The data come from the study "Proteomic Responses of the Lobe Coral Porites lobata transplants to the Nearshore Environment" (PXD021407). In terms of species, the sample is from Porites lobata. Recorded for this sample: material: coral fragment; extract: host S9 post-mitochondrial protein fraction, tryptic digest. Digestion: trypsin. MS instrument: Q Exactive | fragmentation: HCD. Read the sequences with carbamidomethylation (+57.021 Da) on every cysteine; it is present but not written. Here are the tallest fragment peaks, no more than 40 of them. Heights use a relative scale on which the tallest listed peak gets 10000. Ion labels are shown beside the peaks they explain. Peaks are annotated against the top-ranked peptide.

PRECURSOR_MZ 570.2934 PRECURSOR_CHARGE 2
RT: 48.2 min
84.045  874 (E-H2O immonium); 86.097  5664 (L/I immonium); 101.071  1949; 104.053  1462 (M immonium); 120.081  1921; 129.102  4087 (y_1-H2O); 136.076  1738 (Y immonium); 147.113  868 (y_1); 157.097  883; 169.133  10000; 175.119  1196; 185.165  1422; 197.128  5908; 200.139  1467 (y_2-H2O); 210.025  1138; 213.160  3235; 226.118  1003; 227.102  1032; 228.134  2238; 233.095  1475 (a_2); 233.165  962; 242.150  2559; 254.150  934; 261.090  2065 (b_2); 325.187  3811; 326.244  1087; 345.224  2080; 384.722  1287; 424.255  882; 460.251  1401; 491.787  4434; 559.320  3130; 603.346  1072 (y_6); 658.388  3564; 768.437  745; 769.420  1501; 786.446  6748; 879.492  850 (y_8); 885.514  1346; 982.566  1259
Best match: MEYLGTINAK [90%]
Formula: C50H82N12O16S
Calculated monoisotopic mass: 1138.5692 Da
Error: +2.6 ppm
Matched intensity: 24%
Bond coverage: 3 of 9
Species: Porites lobata
Observed mass: 1138.572 Da
Stretches of unproven order: M1-E2, Y3-L4, G5-A9
Likely interfering peptide: GVPVQVVDVAR, charge 2, m/z 569.83; its peaks: 157.097 -> b_2; 175.119 -> y_1; 254.150 -> b_3; 345.224 -> y_3; 460.251 -> y_4; 559.320 -> y_5; 658.388 -> y_6; 786.446 -> y_7; 885.514 -> y_8; 982.566 -> y_9